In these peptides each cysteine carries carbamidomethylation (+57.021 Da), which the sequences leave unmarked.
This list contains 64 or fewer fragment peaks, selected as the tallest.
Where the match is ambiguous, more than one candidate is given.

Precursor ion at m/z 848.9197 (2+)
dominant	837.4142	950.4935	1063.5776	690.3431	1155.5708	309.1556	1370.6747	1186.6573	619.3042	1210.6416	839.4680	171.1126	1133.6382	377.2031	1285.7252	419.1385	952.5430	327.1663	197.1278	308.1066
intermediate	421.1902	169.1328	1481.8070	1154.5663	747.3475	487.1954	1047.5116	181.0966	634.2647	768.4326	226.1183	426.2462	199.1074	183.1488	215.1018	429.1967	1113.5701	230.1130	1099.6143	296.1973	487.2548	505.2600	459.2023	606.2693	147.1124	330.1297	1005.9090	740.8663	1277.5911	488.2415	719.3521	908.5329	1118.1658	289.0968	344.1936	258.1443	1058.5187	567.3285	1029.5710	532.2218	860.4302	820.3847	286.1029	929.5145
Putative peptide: PTQCFLLFANQTEK
Confidence in the match: 99%
Modified residues: only the fixed ones
Chemical formula: C76H117N19O23S
Monoisotopic mass: 1695.8290 Da
Intensity explained: 56%
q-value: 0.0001
Precursor neutral mass: 1695.825 Da
Cleavage: one end was not made by the enzyme
Stretches of unproven order: P1-T2, T12-E13
Assigned peaks:
147.1124  y1
171.1126  a2
181.0966  b2-H2O
199.1074  b2
230.1130  int(TQ)
258.1443  y2-H2O
289.0968  int(QC)
308.1066  int(CF)
309.1556  b3-H2O
327.1663  b3
377.2031  y3
421.1902  int(CFL)
459.2023  a4
487.1954  b4
487.2548  y4-H2O
505.2600  y4
606.2693  a5
619.3042  y5
634.2647  b5
690.3431  y6
719.3521  a6
740.8663  y12-H2O(2+)
747.3475  b6
820.3847  y7-NH3
837.4142  y7
860.4302  b7
950.4935  y8
1063.5776  y9
1210.6416  y10
1370.6747  y11

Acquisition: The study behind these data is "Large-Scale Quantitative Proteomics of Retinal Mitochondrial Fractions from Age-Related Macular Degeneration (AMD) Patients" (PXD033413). Material from Homo sapiens was analysed. Proteins were digested with trypsin. What were the spectra measured on? Orbitrap Fusion Lumos.